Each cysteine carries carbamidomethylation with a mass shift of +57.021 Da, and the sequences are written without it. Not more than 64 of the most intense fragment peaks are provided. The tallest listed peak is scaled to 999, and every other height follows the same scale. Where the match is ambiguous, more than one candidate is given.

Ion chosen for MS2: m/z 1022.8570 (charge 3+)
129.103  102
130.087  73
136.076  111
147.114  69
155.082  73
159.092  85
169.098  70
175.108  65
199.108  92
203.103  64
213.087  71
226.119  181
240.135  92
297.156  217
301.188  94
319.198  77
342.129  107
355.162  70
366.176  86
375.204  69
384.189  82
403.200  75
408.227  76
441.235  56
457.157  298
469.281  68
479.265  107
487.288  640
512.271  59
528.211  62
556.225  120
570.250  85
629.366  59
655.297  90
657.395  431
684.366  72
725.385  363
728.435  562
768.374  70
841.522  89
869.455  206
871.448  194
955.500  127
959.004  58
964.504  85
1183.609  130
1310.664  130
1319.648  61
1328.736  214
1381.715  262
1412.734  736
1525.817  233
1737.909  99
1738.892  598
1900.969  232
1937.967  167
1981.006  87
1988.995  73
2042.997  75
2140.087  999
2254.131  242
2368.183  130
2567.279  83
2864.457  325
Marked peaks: y1 +K 147.114 | y6 629.366 | y13 1412.734 | y14 +L 1525.817 | y16 +PD 1737.909 | y16^2 869.455 | y17 +Y 1900.969 | y20 +PAA 2140.087 | y22 +LD 2368.183 | y28 2864.457 | y28^3 955.500 | b2 +TT 203.103 | y1-H2O 129.103 | y1-NH3 130.087 | a2 175.108 | internal-PGA 226.119 | internal-PAA 240.135 | internal-PGAA 297.156 | internal-DPAA 355.162 | internal-PGAAS 384.189 | internal-PAAY 403.200 | immonium Y 136.076
Peptide call: TTPGAASILDPAAYPDLPGCDVVRPLQSGK [probable, 90%]
Formula: C134H216N36O44S; Calculated monoisotopic mass: 3065.5492 Da; Explained intensity: 40%; Cleavages seen: 9 of 29; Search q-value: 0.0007; Protein: Uncharacterized protein (Tb09.160.1310, Q38FQ5)

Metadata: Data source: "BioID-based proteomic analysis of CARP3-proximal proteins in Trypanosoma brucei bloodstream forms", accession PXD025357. Taxonomy: Trypanosoma brucei. Sample conditions: material: cells; time: bloodstream form. For digestion, trypsin was used. Measured on Q Exactive. Processing: isotope clusters collapsed and converted to charge 1; other peaks left as measured.